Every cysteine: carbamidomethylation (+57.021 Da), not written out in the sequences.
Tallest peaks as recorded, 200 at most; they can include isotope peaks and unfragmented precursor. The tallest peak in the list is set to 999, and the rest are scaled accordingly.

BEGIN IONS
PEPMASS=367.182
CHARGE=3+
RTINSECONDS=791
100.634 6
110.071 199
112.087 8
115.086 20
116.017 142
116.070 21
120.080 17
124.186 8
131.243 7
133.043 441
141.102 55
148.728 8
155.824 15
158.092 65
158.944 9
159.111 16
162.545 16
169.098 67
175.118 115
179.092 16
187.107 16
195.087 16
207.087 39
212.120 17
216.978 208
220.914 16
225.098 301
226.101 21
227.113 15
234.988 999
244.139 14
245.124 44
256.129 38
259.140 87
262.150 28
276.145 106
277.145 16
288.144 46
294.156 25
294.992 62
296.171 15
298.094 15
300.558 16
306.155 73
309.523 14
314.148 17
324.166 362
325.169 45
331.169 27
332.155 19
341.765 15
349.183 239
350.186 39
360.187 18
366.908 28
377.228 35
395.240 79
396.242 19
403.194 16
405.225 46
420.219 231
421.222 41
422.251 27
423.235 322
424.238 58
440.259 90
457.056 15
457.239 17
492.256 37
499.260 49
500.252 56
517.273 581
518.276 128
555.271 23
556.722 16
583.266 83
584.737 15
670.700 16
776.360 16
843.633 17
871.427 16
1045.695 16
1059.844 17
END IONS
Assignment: HSVVCPASSR [very high, 99%]
Modified residues: only the fixed ones
Formula: C44H74N16O15S
Explained intensity: 64%
Cleavages seen: 8 of 9
Precursor neutral mass: 1098.524 Da
Residues the ladder does not order: H1-S2
Annotation: y1 at 175.12; y2 at 262.15; y3 at 349.18; y4 at 420.22; y5 at 517.27; y5^2 at 259.14; b2 at 225.10; b3 at 324.17; b4 at 423.24; b4^2 at 212.12; b5 at 583.27; y1-NH3 at 158.09; y2-H2O at 244.14; y2-NH3 at 245.12; y3-H2O at 331.17; y3-NH3 at 332.16; y4-NH3 at 403.19; y5-H2O at 499.26; b2-H2O at 207.09; b3-H2O at 306.16; b4-H2O at 405.23; a3 at 296.17; a4 at 395.24; a5 at 555.27; PA-CO internal at 141.10; SV-CO internal at 159.11; PA internal at 169.10; SV internal at 187.11; PAS internal at 256.13; immonium H at 110.07; immonium R-NH3 at 112.09; immonium C(cam) at 133.04; b2 iso1 at 226.10; b3 iso1 at 325.17; y3 iso1 at 350.19; a4 iso1 at 396.24; y4 iso1 at 421.22; b4 iso1 at 424.24; y5 iso1 at 518.28

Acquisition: Sample details: run type: standard. The spectra were recorded with HCD fragmentation. The peptides are synthetic standards.